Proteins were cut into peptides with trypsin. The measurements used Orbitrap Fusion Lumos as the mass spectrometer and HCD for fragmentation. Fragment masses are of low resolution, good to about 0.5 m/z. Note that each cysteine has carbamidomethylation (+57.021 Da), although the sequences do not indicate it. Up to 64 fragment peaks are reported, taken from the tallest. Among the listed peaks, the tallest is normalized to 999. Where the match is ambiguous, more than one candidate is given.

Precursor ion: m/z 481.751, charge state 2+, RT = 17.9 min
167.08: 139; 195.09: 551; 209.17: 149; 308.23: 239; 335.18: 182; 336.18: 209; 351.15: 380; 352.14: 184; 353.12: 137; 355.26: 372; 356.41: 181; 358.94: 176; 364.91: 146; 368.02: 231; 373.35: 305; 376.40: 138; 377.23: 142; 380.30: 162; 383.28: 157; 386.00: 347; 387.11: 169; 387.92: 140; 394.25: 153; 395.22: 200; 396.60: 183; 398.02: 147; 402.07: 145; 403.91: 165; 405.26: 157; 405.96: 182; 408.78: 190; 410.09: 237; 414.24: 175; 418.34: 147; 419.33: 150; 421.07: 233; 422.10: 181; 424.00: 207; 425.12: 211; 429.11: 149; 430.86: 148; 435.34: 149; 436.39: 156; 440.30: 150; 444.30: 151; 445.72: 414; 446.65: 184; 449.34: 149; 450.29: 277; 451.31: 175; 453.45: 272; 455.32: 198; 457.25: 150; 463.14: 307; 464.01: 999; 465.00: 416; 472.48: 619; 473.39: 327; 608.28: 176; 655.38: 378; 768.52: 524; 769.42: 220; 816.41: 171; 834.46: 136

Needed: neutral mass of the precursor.
961.487 Da, i.e. (m/z − 1.00728) × 2.

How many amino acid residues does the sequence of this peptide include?
Number of residues: 8.

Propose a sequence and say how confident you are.
GHLYHHAK
Confidence: almost certain

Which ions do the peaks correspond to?
y3 355.26, y5 655.38, y6 768.52, y7^2 453.45, b2 195.09, b3 308.23, b5 608.28, b6^2 373.35, b7 816.41, a2 167.08, p-H2O^2 472.48, y6 iso1 769.42

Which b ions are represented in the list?
b2, b3, b5, b6 and b7.

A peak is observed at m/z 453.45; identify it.
m/z 453.45 is due to y7^2, that is, the last 7 residues (HLYHHAK), charge 2+.